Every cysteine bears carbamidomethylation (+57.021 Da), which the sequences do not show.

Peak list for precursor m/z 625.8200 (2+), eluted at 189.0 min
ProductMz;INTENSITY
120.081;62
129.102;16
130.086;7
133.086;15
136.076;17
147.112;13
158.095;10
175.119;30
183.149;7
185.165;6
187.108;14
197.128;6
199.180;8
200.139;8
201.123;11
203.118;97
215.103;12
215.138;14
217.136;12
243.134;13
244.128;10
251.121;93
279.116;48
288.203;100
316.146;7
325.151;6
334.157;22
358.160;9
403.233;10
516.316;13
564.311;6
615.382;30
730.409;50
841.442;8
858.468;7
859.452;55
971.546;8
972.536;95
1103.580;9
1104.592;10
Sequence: FMLQ[+0.9840]DVLDLR
Assignment confidence: 0.65
Alternative assignments: FMLQ[+0.9840]DVIDLR (0.25)
These differ only by I and L, which have the same mass.
Ion assignments under the best match:
ion	m/z
imm F	120.081
y1+	175.119
internal DV-CO	187.108
internal DV	215.103
internal LQ[+0.9840]-CO	215.138
internal LQ[+0.9840]	243.134
a2+	251.121
b2+	279.116
y2+	288.203
internal LQ[+0.9840]D	358.160
y3+	403.233
y4+	516.316
y5+	615.382
y6+	730.409
y7-H2O+	841.442
y7+	859.452
y8+	972.536
y9+	1103.580
y9+ isotope	1104.592

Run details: The origin of the sample is Homo sapiens. Conditions of this sample: run type: fraction series; strain: HEK293; material: cells; dose: 250 µg peptide; fraction: 02. The sample was digested using trypsin. Peptides were fragmented with HCD.